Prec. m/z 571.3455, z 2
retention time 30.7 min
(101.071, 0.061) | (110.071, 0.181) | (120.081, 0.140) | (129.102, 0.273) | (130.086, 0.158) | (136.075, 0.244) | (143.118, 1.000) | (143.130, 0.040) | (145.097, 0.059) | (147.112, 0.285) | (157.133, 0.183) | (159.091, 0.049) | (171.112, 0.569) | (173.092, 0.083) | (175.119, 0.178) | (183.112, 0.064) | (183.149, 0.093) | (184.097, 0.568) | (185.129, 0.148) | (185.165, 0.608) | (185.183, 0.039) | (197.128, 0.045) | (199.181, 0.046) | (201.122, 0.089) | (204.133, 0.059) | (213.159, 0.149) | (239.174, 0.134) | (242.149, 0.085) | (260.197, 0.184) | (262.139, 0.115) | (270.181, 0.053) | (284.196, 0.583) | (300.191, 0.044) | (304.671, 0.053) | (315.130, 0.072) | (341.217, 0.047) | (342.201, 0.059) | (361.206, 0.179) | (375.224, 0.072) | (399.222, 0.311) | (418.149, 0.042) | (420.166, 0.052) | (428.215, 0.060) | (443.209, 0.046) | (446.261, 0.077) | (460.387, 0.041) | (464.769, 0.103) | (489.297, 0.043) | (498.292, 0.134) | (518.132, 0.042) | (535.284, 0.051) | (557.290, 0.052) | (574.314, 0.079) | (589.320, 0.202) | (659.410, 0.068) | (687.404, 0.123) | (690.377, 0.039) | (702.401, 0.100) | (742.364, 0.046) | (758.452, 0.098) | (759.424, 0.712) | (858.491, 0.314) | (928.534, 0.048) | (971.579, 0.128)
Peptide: GILVGIK[Succinyl]VDK
Chance of being right: 0.99
Modifications: succinylation on K7 | Formula: C52H92N12O16 | Matched intensity: 59% | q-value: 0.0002 | Measured neutral mass: 1140.676 Da | Order not fixed by the main ion series: G1-I2
Assigned peaks:
129.102	y1-H2O
130.086	y1-NH3
143.118	a2
147.112	y1
171.112	b2
185.165	int. LV-CO
213.159	int. LV
262.139	y2
270.181	int. LVG
284.196	b3
342.201	int. IK[Succinyl]
361.206	y3
399.222	int. GIK[Succinyl]
498.292	b9++
589.320	y4
702.401	y5
759.424	y6
858.491	y7
971.579	y8

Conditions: Organism(s): Mus musculus. Sample details: strain: C57BL/6; material: brain tissue; treatment: sham (saline injection); time: 3 days after surgery; extract: succinyllysine-enriched peptides. Digestion: trypsin. Run on Q Exactive HF, fragmented with HCD.